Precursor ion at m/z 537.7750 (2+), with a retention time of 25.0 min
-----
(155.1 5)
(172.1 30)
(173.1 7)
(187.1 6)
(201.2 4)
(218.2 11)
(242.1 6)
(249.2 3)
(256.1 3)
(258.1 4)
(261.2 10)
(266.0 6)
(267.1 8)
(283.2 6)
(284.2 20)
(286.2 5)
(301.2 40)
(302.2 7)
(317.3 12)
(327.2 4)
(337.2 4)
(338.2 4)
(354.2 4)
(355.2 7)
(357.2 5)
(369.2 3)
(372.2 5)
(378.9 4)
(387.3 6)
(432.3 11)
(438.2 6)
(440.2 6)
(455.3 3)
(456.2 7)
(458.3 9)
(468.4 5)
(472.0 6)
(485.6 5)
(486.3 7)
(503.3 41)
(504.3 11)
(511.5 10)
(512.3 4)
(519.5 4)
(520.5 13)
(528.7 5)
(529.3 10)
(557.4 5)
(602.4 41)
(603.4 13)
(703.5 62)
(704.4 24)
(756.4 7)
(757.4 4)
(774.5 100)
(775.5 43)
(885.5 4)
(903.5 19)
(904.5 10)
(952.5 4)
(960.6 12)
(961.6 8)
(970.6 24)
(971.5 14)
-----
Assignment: NGEATVADVAK
Reliability: firm
Runners-up: n/a
Mass error: +0.1 ppm; Bonds covered: 9 of 10; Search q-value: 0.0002; Precursor neutral mass: 1073.535 Da; Stretches of unproven order: A10-K11
Fragment assignments:
-----
(155.1 5) b2-NH3+
(172.1 30) b2+
(173.1 7) ?
(187.1 6) ?
(201.2 4) y2-NH3+
(218.2 11) y2+
(242.1 6) ?
(249.2 3) ?
(256.1 3) ?
(258.1 4) ?
(261.2 10) ?
(266.0 6) ?
(267.1 8) ?
(283.2 6) b3-H2O+
(284.2 20) b3-NH3+
(286.2 5) ?
(301.2 40) b3+
(302.2 7) ?
(317.3 12) y3+
(327.2 4) ?
(337.2 4) ?
(338.2 4) ?
(354.2 4) b4-H2O+
(355.2 7) b4-NH3+
(357.2 5) ?
(369.2 3) ?
(372.2 5) b4+
(378.9 4) ?
(387.3 6) ?
(432.3 11) y4+
(438.2 6) ?
(440.2 6) ?
(455.3 3) b5-H2O+
(456.2 7) b5-NH3+
(458.3 9) ?
(468.4 5) ?
(472.0 6) ?
(485.6 5) ?
(486.3 7) y5-NH3+
(503.3 41) y5+
(504.3 11) y5+ isotope
(511.5 10) ?
(512.3 4) ?
(519.5 4) ?
(520.5 13) ?
(528.7 5) ?
(529.3 10) ?
(557.4 5) ?
(602.4 41) y6+
(603.4 13) y6+ isotope
(703.5 62) y7+
(704.4 24) y7+ isotope
(756.4 7) y8-H2O+
(757.4 4) ?
(774.5 100) y8+
(775.5 43) y8+ isotope
(885.5 4) y9-H2O+
(903.5 19) y9+
(904.5 10) y9+ isotope
(952.5 4) ?
(960.6 12) y10+
(961.6 8) y10+ isotope
(970.6 24) ?
(971.5 14) ?
-----

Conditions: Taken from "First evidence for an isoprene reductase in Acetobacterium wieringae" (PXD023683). Sample details: organism: enrichment culture (Acetobacterium wieringae and Comamonas sp.); material: cells; medium: H2/bicarbonate minimal medium; treatment: no isoprene; time: 10 days. Digestion enzyme: trypsin. The peptide ions were fragmented by HCD; the mass spectrometer was Orbitrap Fusion Lumos. Fragment masses are of low resolution, good to about 0.5 m/z.